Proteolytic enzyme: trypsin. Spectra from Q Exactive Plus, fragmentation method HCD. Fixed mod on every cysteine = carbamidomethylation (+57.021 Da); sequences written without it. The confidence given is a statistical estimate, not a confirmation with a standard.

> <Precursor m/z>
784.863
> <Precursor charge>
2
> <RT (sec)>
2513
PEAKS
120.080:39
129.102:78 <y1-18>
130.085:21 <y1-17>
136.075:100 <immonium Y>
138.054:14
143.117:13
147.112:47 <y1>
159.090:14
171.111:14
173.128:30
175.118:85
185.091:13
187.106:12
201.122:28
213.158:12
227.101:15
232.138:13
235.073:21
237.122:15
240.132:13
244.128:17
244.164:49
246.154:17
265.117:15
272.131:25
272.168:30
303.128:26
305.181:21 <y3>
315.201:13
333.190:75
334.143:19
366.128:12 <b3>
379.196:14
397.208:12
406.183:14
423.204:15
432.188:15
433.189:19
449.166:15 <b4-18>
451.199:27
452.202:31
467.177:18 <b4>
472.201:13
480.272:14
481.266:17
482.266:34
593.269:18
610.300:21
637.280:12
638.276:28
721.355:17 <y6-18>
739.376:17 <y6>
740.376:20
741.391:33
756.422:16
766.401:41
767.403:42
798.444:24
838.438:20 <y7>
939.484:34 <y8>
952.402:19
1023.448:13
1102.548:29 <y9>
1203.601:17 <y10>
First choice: SDYTYTVYRDGTK (firm)
Elemental formula: C69H101N17O25; Monoisotopic mass: 1567.7155 Da; Neutral mass: 1567.711 Da; Peptide ends: one end was not made by the enzyme; Residues whose order the peaks leave open: S1-Y3, Y8-D10, G11-T12